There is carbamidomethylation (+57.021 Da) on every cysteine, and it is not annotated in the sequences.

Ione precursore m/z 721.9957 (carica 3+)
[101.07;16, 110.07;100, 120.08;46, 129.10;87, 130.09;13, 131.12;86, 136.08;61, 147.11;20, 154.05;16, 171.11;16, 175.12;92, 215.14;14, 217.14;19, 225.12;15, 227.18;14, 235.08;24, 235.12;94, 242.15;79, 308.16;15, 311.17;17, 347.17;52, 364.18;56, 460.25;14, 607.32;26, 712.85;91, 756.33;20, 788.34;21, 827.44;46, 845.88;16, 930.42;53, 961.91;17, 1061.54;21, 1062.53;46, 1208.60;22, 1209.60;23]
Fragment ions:
y(1)+ 175.12
y(3)+ 347.17
y(4)+ 460.25
y(5)+ 607.32
y(13)++ 788.34
y(16)++ 961.91
b(2)+ 242.15
b(2)-NH3+ 225.12
b(3)-H2O+ 311.17
immonium Q 101.07
immonium F 120.08
immonium Y 136.08
Putative peptide: IQSM[+15.9949]LGNYDEM[+15.9949]KDFIGDR [90%]
PTMs: oxidation on M4 and oxidation on M11
Chemical formula: C91H142N24O33S2
Error: +1.9 ppm
Explained intensity: 33%
Backbone bonds with an ion: 6 of 17
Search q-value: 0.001
Source protein: AF4/FMR2 family member 4 (AFF4, Q9UHB7)
Protein positions: 52-69
Taxon: Homo sapiens
Measured neutral mass: 2162.965 Da

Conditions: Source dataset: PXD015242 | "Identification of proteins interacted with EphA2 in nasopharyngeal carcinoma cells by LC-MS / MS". The sample derives from Homo sapiens. Experimental condition: strain: 5-8F nasopharyngeal carcinoma cell line; material: cell lysate; health: nasopharyngeal carcinoma; extract: anti-EphA2 co-immunoprecipitate, SDS-PAGE in-gel tryptic digest. Cleaved with trypsin. For these measurements the instrument was Q Exactive and fragmentation was done by HCD.